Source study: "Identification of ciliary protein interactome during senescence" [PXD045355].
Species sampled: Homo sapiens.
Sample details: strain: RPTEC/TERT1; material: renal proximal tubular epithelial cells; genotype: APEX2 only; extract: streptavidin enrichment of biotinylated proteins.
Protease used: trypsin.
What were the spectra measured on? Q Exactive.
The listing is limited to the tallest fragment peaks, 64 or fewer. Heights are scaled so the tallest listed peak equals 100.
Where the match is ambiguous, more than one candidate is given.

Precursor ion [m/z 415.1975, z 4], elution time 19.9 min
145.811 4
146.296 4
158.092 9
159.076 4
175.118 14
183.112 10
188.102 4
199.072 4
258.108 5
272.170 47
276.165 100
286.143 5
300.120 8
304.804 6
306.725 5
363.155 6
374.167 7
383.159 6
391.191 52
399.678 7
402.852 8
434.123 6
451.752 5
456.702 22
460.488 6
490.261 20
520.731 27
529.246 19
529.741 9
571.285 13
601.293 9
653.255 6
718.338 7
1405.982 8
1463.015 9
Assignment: MKAENSHNAGQVDTR
Reliability: confident
Modifications: none
Elemental formula: C65H108N24O25S
Calculated mass: 1656.7638 Da
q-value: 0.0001
Order taken from the database: M1-H7, A9-G10
Marked peaks:
158.092 y1-NH3+
175.118 y1+
276.165 y2+
304.804 b8+++
374.167 y3-NH3+
391.191 y3+
399.678 b7++
456.702 b8++
490.261 y4+
520.731 b10++
601.293 y5-NH3+